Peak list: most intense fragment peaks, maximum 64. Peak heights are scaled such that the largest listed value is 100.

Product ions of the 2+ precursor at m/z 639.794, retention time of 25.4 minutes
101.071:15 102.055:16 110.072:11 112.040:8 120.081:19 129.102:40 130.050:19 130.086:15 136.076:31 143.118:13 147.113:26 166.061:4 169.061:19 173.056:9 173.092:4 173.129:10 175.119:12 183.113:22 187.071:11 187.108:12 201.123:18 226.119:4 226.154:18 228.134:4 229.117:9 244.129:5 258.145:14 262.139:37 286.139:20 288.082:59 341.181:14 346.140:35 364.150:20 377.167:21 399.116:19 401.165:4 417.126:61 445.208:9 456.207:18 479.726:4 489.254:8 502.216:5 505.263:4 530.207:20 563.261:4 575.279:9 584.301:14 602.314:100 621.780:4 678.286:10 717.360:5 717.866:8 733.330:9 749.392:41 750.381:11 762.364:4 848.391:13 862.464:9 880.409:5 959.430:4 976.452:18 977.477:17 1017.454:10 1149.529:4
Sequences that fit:
  (+42.01)-SGDDLFPKDDK [0.99]
Elemental formula: C55H83N13O22
Bonds covered: 10 of 10
Identified fragments: a1 (102.06); immonium F (120.08); y1-H2O (129.10); b1 (130.05); y1-NH3 (130.09); y1 (147.11); b2-H2O (169.06); int. GD (173.06); b2 (187.07); int. DL-CO (201.12); int. PK (226.15); int. DL (229.12); y2-H2O (244.13); y2 (262.14); int. GDD (288.08); int. PKD (341.18); y3 (377.17); b4-H2O (399.12); int. GDDL (401.17); b4 (417.13); int. PKDD (456.21); y8²⁺ (489.25); a5 (502.22); y4 (505.26); b5 (530.21); y10²⁺ (575.28); y5-H2O (584.30); y5 (602.31); y6 (749.39); y7 (862.46); b9 (1017.45); y10 (1149.53)

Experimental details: Organism(s): Homo sapiens. Recorded for this sample: run type: fraction series; strain: MHCC97H; material: cells; health: hepatocellular carcinoma; method: Q Exactive, data-dependent LC-MS/MS; fraction: fraction 18. Peptide fragmentation: HCD.